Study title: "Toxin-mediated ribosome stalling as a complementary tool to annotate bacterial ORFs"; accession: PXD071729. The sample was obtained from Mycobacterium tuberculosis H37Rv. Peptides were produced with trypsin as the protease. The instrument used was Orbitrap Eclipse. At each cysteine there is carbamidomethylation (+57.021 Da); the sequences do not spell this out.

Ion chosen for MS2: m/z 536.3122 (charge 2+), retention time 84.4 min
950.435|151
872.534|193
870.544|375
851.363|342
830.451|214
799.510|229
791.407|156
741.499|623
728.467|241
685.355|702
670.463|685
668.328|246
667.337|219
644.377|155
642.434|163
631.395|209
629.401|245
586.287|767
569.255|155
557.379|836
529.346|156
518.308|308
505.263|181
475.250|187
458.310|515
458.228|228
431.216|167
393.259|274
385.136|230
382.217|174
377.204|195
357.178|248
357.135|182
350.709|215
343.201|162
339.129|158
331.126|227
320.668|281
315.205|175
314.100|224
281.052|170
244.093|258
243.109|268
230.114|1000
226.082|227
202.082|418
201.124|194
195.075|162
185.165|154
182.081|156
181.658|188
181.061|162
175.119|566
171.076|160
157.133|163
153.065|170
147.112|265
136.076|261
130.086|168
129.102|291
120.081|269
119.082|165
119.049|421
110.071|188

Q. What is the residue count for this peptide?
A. Its length is 10 residues.

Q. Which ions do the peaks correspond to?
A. 175.12 y1 +R; 458.31 y4 +AVL; 557.38 y5 +V; 670.46 y6 +L; 741.50 y7 +A; 870.54 y8 +E; 202.08 b2 +SN; 331.13 b3 +E; 685.36 b7; 314.10 b3-NH3; 385.14 b4-NH3; 667.34 b7-H2O; 668.33 b7-NH3

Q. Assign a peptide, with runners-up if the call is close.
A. SNEALVAVLR, probability 99%

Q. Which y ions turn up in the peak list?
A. y1, y4, y5, y6, y7 and y8.

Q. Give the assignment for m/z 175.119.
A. Ion y1 is the peak at m/z 175.119: the last residue (R), charge 1+.